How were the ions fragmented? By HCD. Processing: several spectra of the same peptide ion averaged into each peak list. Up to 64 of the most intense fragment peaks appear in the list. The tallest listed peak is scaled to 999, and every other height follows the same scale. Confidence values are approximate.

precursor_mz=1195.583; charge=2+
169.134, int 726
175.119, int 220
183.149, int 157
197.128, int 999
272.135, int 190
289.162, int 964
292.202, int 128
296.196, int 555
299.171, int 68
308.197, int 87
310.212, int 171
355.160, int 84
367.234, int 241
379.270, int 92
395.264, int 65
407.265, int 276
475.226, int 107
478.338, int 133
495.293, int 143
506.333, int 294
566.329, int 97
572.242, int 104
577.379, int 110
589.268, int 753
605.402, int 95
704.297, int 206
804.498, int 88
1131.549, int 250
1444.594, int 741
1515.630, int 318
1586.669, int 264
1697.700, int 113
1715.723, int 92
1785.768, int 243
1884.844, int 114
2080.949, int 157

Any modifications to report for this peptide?
Yes, the following: deamidation on N17.

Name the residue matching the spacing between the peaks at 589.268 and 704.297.
The match is asparagine (N) with deamidation: gap 115.029, residue mass 115.027.

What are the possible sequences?
1) VPLPVVAQAAPEQQEEN[+0.9840]NADNR - probable, 95%

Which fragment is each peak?
a2 169.134 | y1 175.119 | b2 197.128 | y2-NH3 272.135 | y2 289.162 | b3-H2O 292.202 | int(PVV) 296.196 | int(VAQ) 299.171 | int(PLP) 308.197 | b3 310.212 | int(PEQ) 355.160 | int(PVVA) 367.234 | a4 379.270 | b4 407.265 | y4 475.226 | a5 478.338 | int(PVVAQ) 495.293 | b5 506.333 | int(PVVAQA) 566.329 | y5-NH3 572.242 | int(PLPVVA) 577.379 | y5 589.268 | b6 605.402 | y6 704.297 | b8 804.498 | y12 1444.594 | y13 1515.630 | y14 1586.669 | y15-NH3 1697.700 | y16 1785.768 | y17 1884.844 | y19 2080.949

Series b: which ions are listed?
b2, b3, b4, b5, b6 and b8.

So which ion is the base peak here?
You are looking at b2 at m/z 197.128, which corresponds to the first 2 residues (VP), charge 1+.

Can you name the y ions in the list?
y1, y2, y4, y5, y6, y12, y13, y14, y16, y17 and y19.